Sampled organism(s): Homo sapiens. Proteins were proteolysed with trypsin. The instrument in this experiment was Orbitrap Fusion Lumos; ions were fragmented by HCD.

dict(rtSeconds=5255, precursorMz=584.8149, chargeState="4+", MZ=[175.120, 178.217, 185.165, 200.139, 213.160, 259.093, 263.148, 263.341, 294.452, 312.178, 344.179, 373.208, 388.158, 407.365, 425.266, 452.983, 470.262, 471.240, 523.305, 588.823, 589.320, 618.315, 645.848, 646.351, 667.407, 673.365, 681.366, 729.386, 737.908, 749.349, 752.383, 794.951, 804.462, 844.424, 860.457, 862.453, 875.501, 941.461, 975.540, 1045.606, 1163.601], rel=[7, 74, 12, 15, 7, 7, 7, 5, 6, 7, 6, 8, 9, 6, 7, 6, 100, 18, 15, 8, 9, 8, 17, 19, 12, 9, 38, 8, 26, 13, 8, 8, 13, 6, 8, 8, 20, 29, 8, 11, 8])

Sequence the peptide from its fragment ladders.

The 4+ precursor at m/z 584.8149 corresponds to a neutral mass of 2335.230 Da.

y series, read from the C-terminus, beginning at water plus a proton (19.018):
y1 175.120: +156.102 = R
y2 312.178: +137.058 = H
y3 425.266: +113.088 = L/I
y? 667.407: +242.141 = a gap consistent with E + L/I, or K + N
y? 804.462: +137.055 = H
y? 875.501: +71.039 = A
y? 1045.606: +170.105 = a gap consistent with A + V, or G + L/I
MH+ - last y ion: 1290.63 = a gap, left open

b-ion series, N-terminus onward, starting at 1.007 (a proton):
b2 213.160: +212.153 = a gap consistent with L/I + V
b4 471.240: +258.080 = a gap consistent with E + E
b5 618.315: +147.075 = F
b6 749.349: +131.034 = M
b7 862.453: +113.104 = L/I
b8 975.540: +113.087 = L/I

Between the cleavages of b 975.540 and y 1045.606, by the precursor mass: 316.10 = a gap, left open

Together the steps give [212.153][258.080]FMLL[316.10][170.105]AH[242.141]LHR, with each open stretch written as its mass. Mass does not tell L from I, so L stands for either.

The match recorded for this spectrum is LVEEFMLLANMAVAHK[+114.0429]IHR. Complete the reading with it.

LV accounts for the 212.153 gap (calc. 212.152).
EE accounts for the 258.080 gap (calc. 258.085).
ANM accounts for the 316.10 gap (calc. 316.121).
AV accounts for the 170.105 gap (calc. 170.106).
K[+114.0429] accounts for the 242.141 gap (calc. 242.138).
Calculated mass 2335.229 Da; observed 2335.230 Da.

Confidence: near certain, 99%
What each peak is:
y1: 175.120
a2: 185.165
b2: 213.160
internal EE: 259.093
y2: 312.178
y3: 425.266
b4: 471.240
y8²⁺: 523.305
y9²⁺: 588.823
y9²⁺ 13C: 589.320
b5: 618.315
y10²⁺: 645.848
y10²⁺ 13C: 646.351
y4: 667.407
y11²⁺: 681.366
y12-NH3²⁺: 729.386
y12²⁺: 737.908
b6: 749.349
y5: 804.462
b7-H2O: 844.424
b7: 862.453
y6: 875.501
b8: 975.540
y8: 1045.606